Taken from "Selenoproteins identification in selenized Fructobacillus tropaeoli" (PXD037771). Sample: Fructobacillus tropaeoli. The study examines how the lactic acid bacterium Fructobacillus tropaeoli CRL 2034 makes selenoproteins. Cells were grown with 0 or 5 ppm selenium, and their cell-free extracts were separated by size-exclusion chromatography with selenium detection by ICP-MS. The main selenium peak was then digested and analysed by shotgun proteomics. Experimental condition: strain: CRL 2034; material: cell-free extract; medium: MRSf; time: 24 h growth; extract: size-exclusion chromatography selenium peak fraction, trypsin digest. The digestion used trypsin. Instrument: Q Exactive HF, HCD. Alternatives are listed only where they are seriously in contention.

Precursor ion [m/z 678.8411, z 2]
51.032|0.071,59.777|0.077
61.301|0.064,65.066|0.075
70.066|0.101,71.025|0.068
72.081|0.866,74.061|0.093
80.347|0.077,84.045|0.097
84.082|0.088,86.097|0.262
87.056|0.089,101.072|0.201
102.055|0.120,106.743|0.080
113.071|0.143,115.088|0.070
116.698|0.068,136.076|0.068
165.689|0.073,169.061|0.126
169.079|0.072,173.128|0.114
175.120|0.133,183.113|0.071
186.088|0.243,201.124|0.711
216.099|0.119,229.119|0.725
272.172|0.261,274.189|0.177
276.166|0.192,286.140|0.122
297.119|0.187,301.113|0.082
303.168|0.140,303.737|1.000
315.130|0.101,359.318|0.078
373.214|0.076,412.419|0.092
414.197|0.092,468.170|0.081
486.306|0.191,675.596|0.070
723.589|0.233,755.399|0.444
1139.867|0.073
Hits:
1. VEGQSTPGDLTPR (prob. 0.99)
Modified residues: none; Molecular formula: C56H93N17O22; Cleavages seen: 8 of 12; Protein: Phenylalanine--tRNA ligase beta subunit (pheT, A0A3F3H4E8); Position in protein: 497-509; Neutral mass: 1355.668 Da
Identified fragments:
70.066	P immonium
72.081	V immonium
74.061	T immonium
84.045	E-H2O immonium
86.097	L/I immonium
101.072	Q immonium
102.055	E immonium
175.120	y1
186.088	int(GQ)
201.124	a2
216.099	int(QS)
229.119	b2
272.172	y2
286.140	b3
297.119	int(EGQ-H2O)
315.130	int(EGQ)
373.214	y3
414.197	b4
486.306	y4
755.399	y7